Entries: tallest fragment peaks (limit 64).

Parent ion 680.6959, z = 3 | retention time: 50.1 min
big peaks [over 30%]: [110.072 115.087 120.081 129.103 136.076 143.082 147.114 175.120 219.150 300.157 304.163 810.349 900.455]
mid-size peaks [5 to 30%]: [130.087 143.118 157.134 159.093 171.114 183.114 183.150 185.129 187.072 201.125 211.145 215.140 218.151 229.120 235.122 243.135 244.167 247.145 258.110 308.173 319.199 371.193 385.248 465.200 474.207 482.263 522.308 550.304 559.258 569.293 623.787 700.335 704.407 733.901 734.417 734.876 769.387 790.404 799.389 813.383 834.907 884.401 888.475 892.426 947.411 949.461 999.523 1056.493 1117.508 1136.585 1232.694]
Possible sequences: {"FVEPTPHSLQSLTLESVR": "fairly high"}
Modifications: none
Elemental formula: C91H146N24O29
Monoisotopic mass: 2039.0688 Da
Error: -1.4 ppm
Bond coverage: 6 of 17
Neutral mass: 2039.066 Da
Order not fixed by the main ion series: F1-V2, E3-T5, P6-H7, S8-Q10, S11-L12, T13-V17
Fragment assignments:
| m/z | ion |
|---|---|
| 110.072 | H immonium |
| 120.081 | F immonium |
| 175.120 | y1 |
| 219.150 | a2 |
| 247.145 | b2 |
| 704.407 | y6 |
| 733.901 | y13 2+ |
| 790.404 | b7-H2O |
| 888.475 | y16-H2O 2+ |
| 1136.585 | b10 |
| 1232.694 | y11 |

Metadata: enzyme=trypsin. Peptides were fragmented with HCD.